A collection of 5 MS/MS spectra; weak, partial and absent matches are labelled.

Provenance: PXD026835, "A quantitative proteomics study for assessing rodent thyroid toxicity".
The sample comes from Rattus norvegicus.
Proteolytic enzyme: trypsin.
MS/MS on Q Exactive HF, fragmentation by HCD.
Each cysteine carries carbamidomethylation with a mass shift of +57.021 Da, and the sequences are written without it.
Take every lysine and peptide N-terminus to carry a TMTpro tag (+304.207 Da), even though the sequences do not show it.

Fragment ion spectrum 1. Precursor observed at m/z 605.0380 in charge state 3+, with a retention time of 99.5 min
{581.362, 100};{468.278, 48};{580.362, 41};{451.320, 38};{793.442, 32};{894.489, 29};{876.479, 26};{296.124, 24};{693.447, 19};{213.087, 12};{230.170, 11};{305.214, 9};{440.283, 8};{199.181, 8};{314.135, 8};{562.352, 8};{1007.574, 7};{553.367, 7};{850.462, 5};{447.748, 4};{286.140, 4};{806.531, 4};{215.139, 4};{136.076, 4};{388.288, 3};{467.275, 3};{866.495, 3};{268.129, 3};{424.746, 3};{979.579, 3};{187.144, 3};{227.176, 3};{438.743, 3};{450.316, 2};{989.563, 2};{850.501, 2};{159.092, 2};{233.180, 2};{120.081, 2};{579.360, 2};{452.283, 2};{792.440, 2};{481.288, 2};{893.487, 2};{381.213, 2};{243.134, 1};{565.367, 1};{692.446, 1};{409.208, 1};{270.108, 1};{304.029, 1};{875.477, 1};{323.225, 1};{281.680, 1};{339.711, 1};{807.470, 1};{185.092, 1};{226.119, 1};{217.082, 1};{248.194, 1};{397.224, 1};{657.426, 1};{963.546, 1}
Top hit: YLPDTLLLEK [confident, 99%]
Calculated mass: 1812.0894 Da
Interpreted peaks:
{581.362, 100} (b2);{468.278, 48} (b1);{580.362, 41} (y2);{451.320, 38} (y1);{793.442, 32} (b4);{894.489, 29} (b5);{876.479, 26} (b5-H2O);{296.124, 24} (internal-PDT-H2O);{693.447, 19} (y3);{213.087, 12} (internal-PD);{230.170, 11} (?);{305.214, 9} (intact tag);{440.283, 8} (a1);{199.181, 8} (internal-LL-CO);{314.135, 8} (internal-PDT);{562.352, 8} (y2-H2O);{1007.574, 7} (b6);{553.367, 7} (a2);{850.462, 5} (?);{447.748, 4} (?);{286.140, 4} (?);{806.531, 4} (y4);{215.139, 4} (internal-TL);{136.076, 4} (imm Y);{388.288, 3} (?);{467.275, 3} (?);{866.495, 3} (a5);{268.129, 3} (?);{424.746, 3} (?);{979.579, 3} (a6);{187.144, 3} (internal-TL-CO);{227.176, 3} (internal-LL);{438.743, 3} (?);{450.316, 2} (?);{989.563, 2} (b6-H2O);{850.501, 2} (?);{159.092, 2} (?);{233.180, 2} (?);{120.081, 2} (?);{579.360, 2} (?);{452.283, 2} (?);{792.440, 2} (?);{481.288, 2} (?);{893.487, 2} (?);{381.213, 2} (?);{243.134, 1} (internal-LE);{565.367, 1} (?);{692.446, 1} (?);{409.208, 1} (?);{270.108, 1} (?);{304.029, 1} (?);{875.477, 1} (?);{323.225, 1} (?);{281.680, 1} (y2-H2O++);{339.711, 1} (?);{807.470, 1} (?);{185.092, 1} (internal-PD-CO);{226.119, 1} (?);{217.082, 1} (internal-DT);{248.194, 1} (?);{397.224, 1} (?);{657.426, 1} (?);{963.546, 1} (?)

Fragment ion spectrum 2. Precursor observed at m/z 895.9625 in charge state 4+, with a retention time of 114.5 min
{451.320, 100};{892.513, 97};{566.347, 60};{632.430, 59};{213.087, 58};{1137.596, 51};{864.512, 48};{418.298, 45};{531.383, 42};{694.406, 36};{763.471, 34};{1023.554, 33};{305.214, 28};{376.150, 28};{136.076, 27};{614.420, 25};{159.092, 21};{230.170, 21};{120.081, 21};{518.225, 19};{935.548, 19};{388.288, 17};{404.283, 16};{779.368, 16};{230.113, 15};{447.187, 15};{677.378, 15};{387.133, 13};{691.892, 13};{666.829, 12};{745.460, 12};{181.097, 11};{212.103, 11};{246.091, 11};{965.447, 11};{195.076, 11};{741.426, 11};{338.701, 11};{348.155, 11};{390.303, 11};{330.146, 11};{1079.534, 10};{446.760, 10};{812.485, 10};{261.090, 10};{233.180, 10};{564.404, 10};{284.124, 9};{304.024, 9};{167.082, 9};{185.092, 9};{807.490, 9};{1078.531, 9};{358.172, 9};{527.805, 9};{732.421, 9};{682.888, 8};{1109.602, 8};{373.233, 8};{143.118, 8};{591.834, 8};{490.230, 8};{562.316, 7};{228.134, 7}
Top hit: LLTMEMNPDYAAITQQM(ox)LNFAGLQDK [confident, 99%]
Calculated mass: 3579.8272 Da
Interpreted peaks:
{451.320, 100} (y1);{892.513, 97} (b5);{566.347, 60} (y2);{632.430, 59} (b3);{213.087, 58} (internal-PD);{1137.596, 51} (b7);{864.512, 48} (y5);{418.298, 45} (b1);{531.383, 42} (b2);{694.406, 36} (y3);{763.471, 34} (b4);{1023.554, 33} (b6);{305.214, 28} (intact tag);{376.150, 28} (internal-PDY);{136.076, 27} (imm Y);{614.420, 25} (b3-H2O);{159.092, 21} (?);{230.170, 21} (?);{120.081, 21} (imm F);{518.225, 19} (internal-PDYAA);{935.548, 19} (y6);{388.288, 17} (?);{404.283, 16} (?);{779.368, 16} (?);{230.113, 15} (internal-TQ);{447.187, 15} (internal-PDYA);{677.378, 15} (y3-NH3);{387.133, 13} (?);{691.892, 13} (?);{666.829, 12} (?);{745.460, 12} (b4-H2O);{181.097, 11} (?);{212.103, 11} (internal-NP);{246.091, 11} (internal-MN);{965.447, 11} (?);{195.076, 11} (?);{741.426, 11} (?);{338.701, 11} (y3-H2O++);{348.155, 11} (?);{390.303, 11} (a1);{330.146, 11} (?);{1079.534, 10} (?);{446.760, 10} (?);{812.485, 10} (?);{261.090, 10} (internal-ME);{233.180, 10} (?);{564.404, 10} (?);{284.124, 9} (?);{304.024, 9} (?);{167.082, 9} (?);{185.092, 9} (internal-PD-CO);{807.490, 9} (y4);{1078.531, 9} (?);{358.172, 9} (internal-TQQ);{527.805, 9} (?);{732.421, 9} (?);{682.888, 8} (?);{1109.602, 8} (a7);{373.233, 8} (?);{143.118, 8} (?);{591.834, 8} (?);{490.230, 8} (?);{562.316, 7} (?);{228.134, 7} (internal-LN)

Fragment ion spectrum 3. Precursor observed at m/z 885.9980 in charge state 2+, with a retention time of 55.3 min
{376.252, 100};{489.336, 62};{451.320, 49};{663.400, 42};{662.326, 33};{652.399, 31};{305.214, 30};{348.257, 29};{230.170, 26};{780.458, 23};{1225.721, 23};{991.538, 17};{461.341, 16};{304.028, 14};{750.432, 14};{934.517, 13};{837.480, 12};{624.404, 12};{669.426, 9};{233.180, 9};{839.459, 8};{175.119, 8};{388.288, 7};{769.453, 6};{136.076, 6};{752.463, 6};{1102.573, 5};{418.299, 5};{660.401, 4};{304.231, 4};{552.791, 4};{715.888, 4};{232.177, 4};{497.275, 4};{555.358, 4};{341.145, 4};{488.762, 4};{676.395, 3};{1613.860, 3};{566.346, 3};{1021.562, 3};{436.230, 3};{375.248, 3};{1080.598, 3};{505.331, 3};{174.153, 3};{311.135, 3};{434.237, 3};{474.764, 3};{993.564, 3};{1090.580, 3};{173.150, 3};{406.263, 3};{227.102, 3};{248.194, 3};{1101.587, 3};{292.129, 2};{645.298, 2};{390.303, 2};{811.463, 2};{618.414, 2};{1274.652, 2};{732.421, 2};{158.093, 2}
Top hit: AIYQGPSSPDK [confident, 99%]
Calculated mass: 1769.9809 Da
Interpreted peaks:
{376.252, 100} (b1);{489.336, 62} (b2);{451.320, 49} (y1);{663.400, 42} (y3);{662.326, 33} (?);{652.399, 31} (b3);{305.214, 30} (intact tag);{348.257, 29} (a1);{230.170, 26} (?);{780.458, 23} (b4);{1225.721, 23} (?);{991.538, 17} (y7);{461.341, 16} (a2);{304.028, 14} (?);{750.432, 14} (y4);{934.517, 13} (?);{837.480, 12} (b5);{624.404, 12} (a3);{669.426, 9} (?);{233.180, 9} (?);{839.459, 8} (?);{175.119, 8} (?);{388.288, 7} (?);{769.453, 6} (?);{136.076, 6} (imm Y);{752.463, 6} (a4);{1102.573, 5} (y8-NH3);{418.299, 5} (?);{660.401, 4} (?);{304.231, 4} (?);{552.791, 4} (?);{715.888, 4} (?);{232.177, 4} (?);{497.275, 4} (?);{555.358, 4} (?);{341.145, 4} (?);{488.762, 4} (?);{676.395, 3} (?);{1613.860, 3} (?);{566.346, 3} (y2);{1021.562, 3} (b7);{436.230, 3} (?);{375.248, 3} (?);{1080.598, 3} (?);{505.331, 3} (?);{174.153, 3} (?);{311.135, 3} (?);{434.237, 3} (?);{474.764, 3} (?);{993.564, 3} (a7);{1090.580, 3} (b8-H2O);{173.150, 3} (?);{406.263, 3} (?);{227.102, 3} (?);{248.194, 3} (?);{1101.587, 3} (y8-H2O);{292.129, 2} (internal-YQ);{645.298, 2} (?);{390.303, 2} (?);{811.463, 2} (?);{618.414, 2} (?);{1274.652, 2} (?);{732.421, 2} (y4-H2O);{158.093, 2} (?)

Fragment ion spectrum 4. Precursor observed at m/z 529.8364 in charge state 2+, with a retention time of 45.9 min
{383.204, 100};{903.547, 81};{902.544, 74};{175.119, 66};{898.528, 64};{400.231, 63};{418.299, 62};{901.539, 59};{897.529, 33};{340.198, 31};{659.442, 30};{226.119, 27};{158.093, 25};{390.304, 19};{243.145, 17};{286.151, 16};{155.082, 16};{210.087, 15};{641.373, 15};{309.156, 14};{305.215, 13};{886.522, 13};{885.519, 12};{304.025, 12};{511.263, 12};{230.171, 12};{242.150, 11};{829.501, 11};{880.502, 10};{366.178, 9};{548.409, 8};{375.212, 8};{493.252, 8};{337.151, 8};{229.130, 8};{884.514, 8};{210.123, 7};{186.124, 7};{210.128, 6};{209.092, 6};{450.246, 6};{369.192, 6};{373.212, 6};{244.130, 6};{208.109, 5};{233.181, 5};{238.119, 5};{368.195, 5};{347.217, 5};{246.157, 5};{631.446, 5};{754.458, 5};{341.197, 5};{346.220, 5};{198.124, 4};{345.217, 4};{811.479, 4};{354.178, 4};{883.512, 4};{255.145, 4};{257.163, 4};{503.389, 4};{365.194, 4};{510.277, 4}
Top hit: LLQPGAR [leaning, 75%]; something unlisted [doubtful, 25%]
Interpreted peaks:
{383.204, 100} (y4-NH3);{903.547, 81} (?);{902.544, 74} (?);{175.119, 66} (y1);{898.528, 64} (?);{400.231, 63} (y4);{418.299, 62} (b1);{901.539, 59} (?);{897.529, 33} (?);{340.198, 31} (?);{659.442, 30} (b3);{226.119, 27} (internal-PGA);{158.093, 25} (y1-NH3);{390.304, 19} (a1);{243.145, 17} (?);{286.151, 16} (y3-NH3);{155.082, 16} (?);{210.087, 15} (?);{641.373, 15} (y6);{309.156, 14} (?);{305.215, 13} (intact tag);{886.522, 13} (?);{885.519, 12} (?);{304.025, 12} (?);{511.263, 12} (y5-NH3);{230.171, 12} (?);{242.150, 11} (?);{829.501, 11} (?);{880.502, 10} (?);{366.178, 9} (?);{548.409, 8} (?);{375.212, 8} (?);{493.252, 8} (?);{337.151, 8} (?);{229.130, 8} (y2-NH3);{884.514, 8} (?);{210.123, 7} (?);{186.124, 7} (?);{210.128, 6} (?);{209.092, 6} (?);{450.246, 6} (?);{369.192, 6} (?);{373.212, 6} (?);{244.130, 6} (?);{208.109, 5} (?);{233.181, 5} (?);{238.119, 5} (?);{368.195, 5} (?);{347.217, 5} (?);{246.157, 5} (y2);{631.446, 5} (a3);{754.458, 5} (?);{341.197, 5} (?);{346.220, 5} (?);{198.124, 4} (?);{345.217, 4} (?);{811.479, 4} (?);{354.178, 4} (internal-QPGA);{883.512, 4} (?);{255.145, 4} (?);{257.163, 4} (?);{503.389, 4} (a2);{365.194, 4} (?);{510.277, 4} (?)

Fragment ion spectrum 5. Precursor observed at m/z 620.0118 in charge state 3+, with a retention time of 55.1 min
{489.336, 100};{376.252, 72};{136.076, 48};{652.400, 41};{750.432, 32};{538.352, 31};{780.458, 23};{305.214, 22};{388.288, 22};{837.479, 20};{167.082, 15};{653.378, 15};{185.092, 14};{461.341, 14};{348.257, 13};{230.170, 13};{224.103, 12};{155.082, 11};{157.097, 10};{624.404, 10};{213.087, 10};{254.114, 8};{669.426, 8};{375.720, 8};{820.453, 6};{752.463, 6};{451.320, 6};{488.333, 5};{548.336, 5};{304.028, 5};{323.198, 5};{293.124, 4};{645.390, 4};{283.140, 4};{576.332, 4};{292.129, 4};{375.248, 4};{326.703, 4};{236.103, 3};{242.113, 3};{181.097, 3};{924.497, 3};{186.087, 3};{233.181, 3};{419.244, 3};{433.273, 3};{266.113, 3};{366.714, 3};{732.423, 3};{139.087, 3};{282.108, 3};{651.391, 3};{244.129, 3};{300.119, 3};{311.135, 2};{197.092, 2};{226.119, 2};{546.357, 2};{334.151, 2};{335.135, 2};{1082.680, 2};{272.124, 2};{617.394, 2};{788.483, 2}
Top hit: AIYQGPSSPDKS [confident, 99%]
Calculated mass: 1857.0129 Da
Interpreted peaks:
{489.336, 100} (b2);{376.252, 72} (b1);{136.076, 48} (imm Y);{652.400, 41} (b3);{750.432, 32} (y4);{538.352, 31} (y2);{780.458, 23} (b4);{305.214, 22} (intact tag);{388.288, 22} (?);{837.479, 20} (b5);{167.082, 15} (internal-PS-H2O);{653.378, 15} (y3);{185.092, 14} (internal-PS);{461.341, 14} (a2);{348.257, 13} (a1);{230.170, 13} (?);{224.103, 12} (internal-GPS-H2O);{155.082, 11} (internal-GP);{157.097, 10} (internal-PS-CO);{624.404, 10} (a3);{213.087, 10} (internal-PD);{254.114, 8} (internal-PSS-H2O);{669.426, 8} (?);{375.720, 8} (y4++);{820.453, 6} (b5-NH3);{752.463, 6} (a4);{451.320, 6} (?);{488.333, 5} (?);{548.336, 5} (internal-DK);{304.028, 5} (?);{323.198, 5} (?);{293.124, 4} (?);{645.390, 4} (internal-PDK);{283.140, 4} (internal-QGP);{576.332, 4} (?);{292.129, 4} (internal-YQ);{375.248, 4} (?);{326.703, 4} (?);{236.103, 3} (?);{242.113, 3} (internal-GPS);{181.097, 3} (?);{924.497, 3} (y6);{186.087, 3} (internal-QG);{233.181, 3} (?);{419.244, 3} (?);{433.273, 3} (?);{266.113, 3} (?);{366.714, 3} (y4-H2O++);{732.423, 3} (y4-H2O);{139.087, 3} (?);{282.108, 3} (internal-SPD-H2O);{651.391, 3} (?);{244.129, 3} (?);{300.119, 3} (internal-SPD);{311.135, 2} (?);{197.092, 2} (?);{226.119, 2} (?);{546.357, 2} (?);{334.151, 2} (?);{335.135, 2} (?);{1082.680, 2} (?);{272.124, 2} (internal-PSS);{617.394, 2} (?);{788.483, 2} (?)